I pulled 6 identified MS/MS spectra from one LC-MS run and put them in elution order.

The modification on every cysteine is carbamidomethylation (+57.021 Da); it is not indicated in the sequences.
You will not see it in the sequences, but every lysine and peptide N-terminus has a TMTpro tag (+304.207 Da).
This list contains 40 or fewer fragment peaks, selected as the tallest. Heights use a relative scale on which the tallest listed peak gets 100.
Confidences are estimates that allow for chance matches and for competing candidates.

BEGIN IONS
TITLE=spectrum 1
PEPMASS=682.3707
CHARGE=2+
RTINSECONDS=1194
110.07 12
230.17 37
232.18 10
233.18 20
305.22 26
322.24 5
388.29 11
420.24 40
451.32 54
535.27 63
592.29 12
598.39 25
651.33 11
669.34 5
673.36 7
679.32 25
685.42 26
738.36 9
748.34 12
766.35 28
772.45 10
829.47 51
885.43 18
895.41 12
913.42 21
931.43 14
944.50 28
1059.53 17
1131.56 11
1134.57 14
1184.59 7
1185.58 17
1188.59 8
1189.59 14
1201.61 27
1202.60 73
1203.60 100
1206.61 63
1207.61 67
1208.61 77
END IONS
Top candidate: DDGSSFK (high, 99%)
Calculated monoisotopic mass: 1362.7276 Da; Cleavages seen: 6 of 6; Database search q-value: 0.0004; Measured neutral mass: 1362.727 Da
Ions assigned: b2+ (535.27), y1+ (451.32), y5+ (829.47), b1+ (420.24), b5+ (766.35), y6+ (944.50), intact tag (305.22), y3+ (685.42), y2+ (598.39), b4+ (679.32), b6+ (913.42), a6+ (885.43), b6-H2O+ (895.41), b3+ (592.29), b5-H2O+ (748.34), a4+ (651.33), y4+ (772.45), a5+ (738.36), prec-H2O++ (673.36)

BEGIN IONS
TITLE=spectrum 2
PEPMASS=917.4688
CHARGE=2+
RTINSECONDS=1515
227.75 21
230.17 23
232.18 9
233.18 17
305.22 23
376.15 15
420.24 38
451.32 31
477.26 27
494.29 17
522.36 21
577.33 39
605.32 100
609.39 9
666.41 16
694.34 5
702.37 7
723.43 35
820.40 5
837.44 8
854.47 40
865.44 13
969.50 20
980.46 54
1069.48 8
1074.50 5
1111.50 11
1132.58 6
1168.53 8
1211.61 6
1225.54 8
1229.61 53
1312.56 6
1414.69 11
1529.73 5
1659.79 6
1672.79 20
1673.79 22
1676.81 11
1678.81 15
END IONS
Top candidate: DGQPYDMGGSAK (high, 99%)
Calculated monoisotopic mass: 1832.9224 Da; Cleavages seen: 11 of 11; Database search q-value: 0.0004; Measured neutral mass: 1832.923 Da
Ions assigned: b3+ (605.32), b6+ (980.46), y9+ (1229.61), y6+ (854.47), a3+ (577.33), b1+ (420.24), y5+ (723.43), y1+ (451.32), b2+ (477.26), intact tag (305.22), y2+ (522.36), y7+ (969.50), y4+ (666.41), int PYD (376.15), b5+ (865.44), b7+ (1111.50), y11+ (1414.69), y3+ (609.39), y6-NH3+ (837.44), b8+ (1168.53), b9+ (1225.54), b4+ (702.37), y9-H2O+ (1211.61)

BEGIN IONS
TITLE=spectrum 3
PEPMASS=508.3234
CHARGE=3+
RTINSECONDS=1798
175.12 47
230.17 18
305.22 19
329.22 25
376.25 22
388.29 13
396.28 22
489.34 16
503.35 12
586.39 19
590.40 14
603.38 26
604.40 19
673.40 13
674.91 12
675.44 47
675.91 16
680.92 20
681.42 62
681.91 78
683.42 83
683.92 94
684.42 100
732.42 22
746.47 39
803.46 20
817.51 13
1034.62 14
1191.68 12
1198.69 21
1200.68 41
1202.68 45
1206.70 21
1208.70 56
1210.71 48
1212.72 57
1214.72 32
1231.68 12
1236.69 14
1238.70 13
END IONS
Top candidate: LANEAKIR (fairly high, 90%)
Calculated monoisotopic mass: 1521.9488 Da; Cleavages seen: 5 of 7; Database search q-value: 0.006; Measured neutral mass: 1521.948 Da
Ions assigned: y1+ (175.12), b3+ (603.38), y4++ (396.28), b4+ (732.42), b5+ (803.46), intact tag (305.22), b2+ (489.34), y6+ (1034.62)

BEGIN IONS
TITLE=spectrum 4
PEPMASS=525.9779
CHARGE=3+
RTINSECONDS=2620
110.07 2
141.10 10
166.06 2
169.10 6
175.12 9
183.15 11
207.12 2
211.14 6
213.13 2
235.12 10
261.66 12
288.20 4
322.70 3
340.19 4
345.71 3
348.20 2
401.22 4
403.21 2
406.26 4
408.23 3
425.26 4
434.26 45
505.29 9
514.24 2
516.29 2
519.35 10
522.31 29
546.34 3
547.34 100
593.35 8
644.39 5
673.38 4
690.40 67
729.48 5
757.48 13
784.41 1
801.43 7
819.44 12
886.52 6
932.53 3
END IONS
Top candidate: EIPIEPAPHLR (high, 99%)
Calculated monoisotopic mass: 1574.9105 Da; Cleavages seen: 10 of 10; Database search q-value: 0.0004; Measured neutral mass: 1574.912 Da
Ions assigned: b2+ (547.34), y6+ (690.40), b1+ (434.26), y4+ (522.31), b4+ (757.48), y7+ (819.44), y4++ (261.66), int IP-CO (183.15), int PH (235.12), int PA-CO (141.10), a2+ (519.35), y1+ (175.12), y4-NH3+ (505.29), y5+ (593.35), y7-H2O+ (801.43), int IP (211.14), int PA (169.10), b5+ (886.52), a4+ (729.48), b3+ (644.39), y6-NH3+ (673.38), int PIE (340.19), y3+ (425.26), a1+ (406.26), y2+ (288.20), y7-H2O++ (401.22), y8+ (932.53), y6++ (345.71), y3-NH3+ (408.23), int PAPHL (516.29), int PH-CO (207.12), int PAPH (403.21), y3++ (213.13), int PHL (348.20), imm(H) (110.07)

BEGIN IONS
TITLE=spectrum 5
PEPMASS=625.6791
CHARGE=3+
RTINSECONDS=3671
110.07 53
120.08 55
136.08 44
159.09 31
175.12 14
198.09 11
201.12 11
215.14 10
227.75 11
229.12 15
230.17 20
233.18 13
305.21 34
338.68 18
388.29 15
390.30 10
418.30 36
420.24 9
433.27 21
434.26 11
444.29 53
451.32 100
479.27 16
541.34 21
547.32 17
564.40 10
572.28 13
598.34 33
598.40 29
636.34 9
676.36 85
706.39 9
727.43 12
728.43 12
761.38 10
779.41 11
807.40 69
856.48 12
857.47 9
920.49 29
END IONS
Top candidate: QNEMIVEEFK (high, 99%)
Calculated monoisotopic mass: 1874.0105 Da; Cleavages seen: 8 of 9; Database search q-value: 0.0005; Measured neutral mass: 1874.015 Da
Ions assigned: y1+ (451.32), b3+ (676.36), b4+ (807.40), imm(F) (120.08), intact tag (305.21), b5+ (920.49), b1+ (433.27), b2+ (547.32), int VE (229.12), y4+ (856.48), y3+ (727.43), int VE-CO (201.12), a4+ (779.41)

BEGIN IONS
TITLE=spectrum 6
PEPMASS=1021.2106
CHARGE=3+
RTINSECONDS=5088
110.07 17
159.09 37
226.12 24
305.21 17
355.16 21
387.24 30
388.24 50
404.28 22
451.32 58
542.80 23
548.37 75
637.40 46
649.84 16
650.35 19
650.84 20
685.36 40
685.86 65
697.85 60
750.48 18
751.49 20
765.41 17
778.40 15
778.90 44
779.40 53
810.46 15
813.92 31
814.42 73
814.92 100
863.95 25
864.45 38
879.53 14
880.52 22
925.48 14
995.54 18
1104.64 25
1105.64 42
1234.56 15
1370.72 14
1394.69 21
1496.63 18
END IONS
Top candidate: NRPPGAADNTAWAVMTPQELWK (fairly high, 90%)
Calculated monoisotopic mass: 3060.6101 Da; Cleavages seen: 9 of 21; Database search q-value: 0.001; Measured neutral mass: 3060.610 Da
Ions assigned: b11++ iso1 (685.86), y1+ (451.32), y2+ (637.40), b11++ (685.36), imm(W) (159.09), b13++ (813.92), y6+ (1104.64), int PGA (226.12), int PQE (355.16), b10++ iso2 (650.84), b10++ iso1 (650.35), y3+ (750.48), intact tag (305.21), b10++ (649.84), b12++ (778.40), y4+ (879.53)

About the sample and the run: The sample was obtained from Homo sapiens. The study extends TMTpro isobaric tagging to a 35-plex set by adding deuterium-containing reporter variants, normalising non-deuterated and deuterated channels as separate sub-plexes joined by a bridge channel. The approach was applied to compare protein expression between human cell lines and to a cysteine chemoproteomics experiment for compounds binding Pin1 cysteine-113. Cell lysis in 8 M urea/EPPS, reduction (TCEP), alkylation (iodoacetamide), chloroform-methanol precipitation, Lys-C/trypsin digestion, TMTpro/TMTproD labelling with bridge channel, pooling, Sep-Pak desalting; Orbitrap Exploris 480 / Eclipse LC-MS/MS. Sample details: material: cells. Digestion protease: trypsin. Fragmentation technique: HCD.